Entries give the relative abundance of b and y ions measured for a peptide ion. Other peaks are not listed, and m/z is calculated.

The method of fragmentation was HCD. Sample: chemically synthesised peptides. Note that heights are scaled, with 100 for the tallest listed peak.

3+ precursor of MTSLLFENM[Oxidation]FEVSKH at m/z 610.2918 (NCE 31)
156.08 100 y1
233.10 44 b2
300.16 1 y5++
320.13 8 b3
371.20 29 y3
433.21 6 b4
447.21 2 y7++
470.27 20 y4
504.23 13 y8++
568.76 12 y9++
599.31 15 y5
642.29 53 y10++
693.36 2 b6
698.83 49 y11++
746.38 21 y6
755.37 13 y12++
798.89 29 y13++
837.40 3 b14++
849.41 18 y14++
893.42 7 y7
1007.46 16 y8
1136.50 17 y9
1283.57 17 y10
1396.66 4 y11

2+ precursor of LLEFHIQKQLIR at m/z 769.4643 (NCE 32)
175.12 59 y1
227.18 55 b2
288.20 10 y2
356.22 34 b3
401.29 17 y3
518.32 72 y8++
529.35 14 y4
591.86 72 y9++
640.35 41 b5
656.38 55 y10++
657.44 24 y5
712.92 28 y11++
753.43 28 b6
785.50 90 y6
881.49 10 b7
898.58 100 y7
1035.64 55 y8
1182.71 31 y9
1311.75 24 y10
1363.81 10 b11

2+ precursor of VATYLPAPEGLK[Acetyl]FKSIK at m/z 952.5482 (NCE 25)
272.16 4 b3
347.23 2 y3
435.22 8 b4
548.31 18 b5
594.85 5 y10++
678.90 33 y12++
716.40 4 b7
735.44 14 y13++
816.97 4 y14++
867.50 8 y15++
962.60 3 y8
1188.70 20 y10
1259.74 4 y11
1356.79 100 y12
1469.87 7 y13

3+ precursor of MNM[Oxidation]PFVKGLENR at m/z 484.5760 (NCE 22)
246.09 16 b2
289.16 4 y2
358.71 10 y6++
393.13 13 b3
408.24 2 y7++
418.20 3 y3
481.77 4 y8++
530.30 78 y9++
582.28 1 b10++
588.31 17 y5
603.82 68 y10++
637.25 1 b5
660.84 100 y11++
716.40 3 y6
736.32 3 b6
1059.59 2 y9

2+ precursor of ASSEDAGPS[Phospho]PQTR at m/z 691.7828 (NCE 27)
159.08 6 b2
175.12 6 y1
246.11 3 b3
276.17 10 y2
375.15 9 b4
383.17 5 y6++
411.68 7 y7++
447.20 5 y8++
490.18 20 b5
501.28 32 y4
504.71 5 y9++
561.22 18 b6
569.23 6 y10++
612.75 15 y11++
618.24 16 b7
656.26 5 y12++
765.33 44 y6
822.35 100 y7
893.39 49 y8
1008.41 38 y9
1137.46 6 y10
1224.49 8 y11

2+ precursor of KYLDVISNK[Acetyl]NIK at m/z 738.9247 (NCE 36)
147.11 62 y1
260.20 28 y2
292.17 25 b2
374.24 28 y3
405.25 22 b3
544.35 25 y4
619.34 19 b5
658.39 22 y5
732.43 22 b6
745.42 100 y6
858.50 75 y7
957.57 19 y8
1072.60 66 y9
1185.68 100 y10
1348.75 25 y11

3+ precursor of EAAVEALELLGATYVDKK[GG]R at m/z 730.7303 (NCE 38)
175.12 16 y1
201.09 46 b2
272.12 31 b3
371.19 12 b4
461.76 4 y6++
500.24 2 b5
512.28 7 y7++
545.35 35 y3
547.80 4 y8++
571.27 3 b6
576.31 17 y9++
632.85 12 y10++
660.38 23 y4
684.36 2 b7
689.40 7 y11++
753.92 5 y12++
759.45 23 y5
810.46 4 y13++
813.40 2 b8
845.98 2 y14++
910.50 2 y15++
922.51 26 y6
1023.56 35 y7
1094.60 23 y8
1151.62 100 y9
1264.70 40 y10
1377.78 15 y11
1506.83 7 y12

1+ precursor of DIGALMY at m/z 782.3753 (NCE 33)
182.08 4 y1
229.12 17 b2
286.14 68 b3
313.12 13 y2
357.18 100 b4
426.21 2 y3
470.26 21 b5
601.30 3 b6

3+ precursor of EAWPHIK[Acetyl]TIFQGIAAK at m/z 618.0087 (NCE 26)
147.11 4 y1
201.09 5 b2
218.15 5 y2
289.19 9 y3
294.18 3 y6++
367.71 16 y7++
387.17 1 b3
402.27 3 y4
424.26 2 y8++
459.29 36 y5
559.83 2 y10++
587.35 35 y6
616.37 1 y11++
684.90 30 y12++
733.43 94 y13++
734.42 100 y7
826.47 34 y14++
847.50 15 y8
861.99 9 y15++
904.47 2 b7
948.55 19 y9
1005.52 4 b8
1118.66 7 y10
1231.74 4 y11

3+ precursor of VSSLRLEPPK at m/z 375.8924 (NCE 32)
147.11 16 y1
187.11 9 b2
244.17 72 y2
341.22 100 y3
426.77 3 y7++
470.28 15 y8++
513.80 45 y9++
583.34 2 y5
739.45 4 y6
785.45 3 b7
852.53 1 y7